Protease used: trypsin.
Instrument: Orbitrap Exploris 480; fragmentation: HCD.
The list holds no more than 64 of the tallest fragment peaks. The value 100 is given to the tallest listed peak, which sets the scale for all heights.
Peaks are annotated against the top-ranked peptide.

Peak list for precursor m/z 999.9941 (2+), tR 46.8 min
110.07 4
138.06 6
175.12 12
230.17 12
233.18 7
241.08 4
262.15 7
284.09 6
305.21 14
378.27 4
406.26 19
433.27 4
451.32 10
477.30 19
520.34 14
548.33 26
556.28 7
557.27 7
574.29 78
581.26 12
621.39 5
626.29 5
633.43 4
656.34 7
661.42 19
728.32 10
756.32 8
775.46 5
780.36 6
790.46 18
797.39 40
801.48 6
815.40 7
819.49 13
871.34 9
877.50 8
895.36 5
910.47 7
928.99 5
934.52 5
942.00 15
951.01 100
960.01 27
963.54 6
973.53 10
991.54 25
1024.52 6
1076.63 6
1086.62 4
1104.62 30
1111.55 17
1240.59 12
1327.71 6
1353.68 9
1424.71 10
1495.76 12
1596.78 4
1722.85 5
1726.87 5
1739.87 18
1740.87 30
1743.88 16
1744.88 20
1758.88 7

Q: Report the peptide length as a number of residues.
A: Peptide length = 16 residues.

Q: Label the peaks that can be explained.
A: 175.12 [y1], 262.15 [y2], 305.21 [cleaved tag], 378.27 [a1], 406.26 [b1], 477.30 [b2], 520.34 [a3], 548.33 [b3], 556.28 [y5-18], 557.27 [y5-17], 574.29 [y5], 633.43 [a4], 661.42 [b4], 790.46 [b5], 797.39 [y8-98], 877.50 [b6], 895.36 [y8], 910.47 [y9-98], 951.01 [precursor-98^2], 963.54 [a7], 973.53 [b7-18], 991.54 [b7], 1024.52 [y10-98], 1076.63 [a8], 1086.62 [b8-18], 1104.62 [b8], 1111.55 [y11-98], 1240.59 [y12-98], 1327.71 [b11-98], 1353.68 [y13-98], 1424.71 [y14-98], 1495.76 [y15-98]

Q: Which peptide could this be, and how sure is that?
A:
1. (+304.21)-TAALESNLPGS(+79.97)PNTSR, 0.99

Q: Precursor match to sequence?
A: With a calculated m/z of 999.9945, the error comes to -0.4 ppm.

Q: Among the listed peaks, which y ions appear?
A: y1, y2, y5 and y8.

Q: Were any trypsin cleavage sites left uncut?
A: It has none.

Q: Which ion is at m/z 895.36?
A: The annotation at m/z 895.36 is y8, which stands for the last 8 residues (PGSPNTSR), charge 1+.